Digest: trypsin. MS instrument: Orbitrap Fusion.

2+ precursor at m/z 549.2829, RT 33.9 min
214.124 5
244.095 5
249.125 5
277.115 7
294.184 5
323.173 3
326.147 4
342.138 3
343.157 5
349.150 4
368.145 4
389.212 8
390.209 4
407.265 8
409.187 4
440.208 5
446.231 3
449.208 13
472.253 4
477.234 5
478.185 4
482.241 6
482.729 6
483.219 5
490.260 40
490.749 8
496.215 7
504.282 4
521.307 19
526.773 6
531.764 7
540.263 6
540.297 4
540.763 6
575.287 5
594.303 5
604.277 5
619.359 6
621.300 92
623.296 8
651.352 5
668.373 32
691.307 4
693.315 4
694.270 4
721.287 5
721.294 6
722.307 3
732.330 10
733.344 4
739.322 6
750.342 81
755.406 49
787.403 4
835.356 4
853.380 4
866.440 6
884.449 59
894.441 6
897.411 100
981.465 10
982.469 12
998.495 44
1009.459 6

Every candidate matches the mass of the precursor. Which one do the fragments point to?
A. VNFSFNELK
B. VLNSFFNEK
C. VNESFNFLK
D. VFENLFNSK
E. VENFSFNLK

C, sequence VNESFNFLK. The b and y ions that match come to 2 for A, 1 for B, 8 for C, 1 for D and 4 for E.

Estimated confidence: 0.99
Annotated peaks:
m/z 884.449: y7
m/z 755.406: y6
m/z 998.495: y8
m/z 668.373: y5
m/z 521.307: y4
m/z 982.469: y8-NH3 iso1
m/z 981.465: y8-NH3
m/z 407.265: y3
m/z 490.749: y8-H2O++
m/z 496.215: internal-SFNF
m/z 540.763: precursor-NH3++
m/z 866.440: y7-H2O
m/z 343.157: b3
m/z 651.352: y5-NH3
m/z 504.282: y4-NH3
m/z 349.150: internal-SFN
m/z 409.187: internal-FNF
m/z 691.307: b6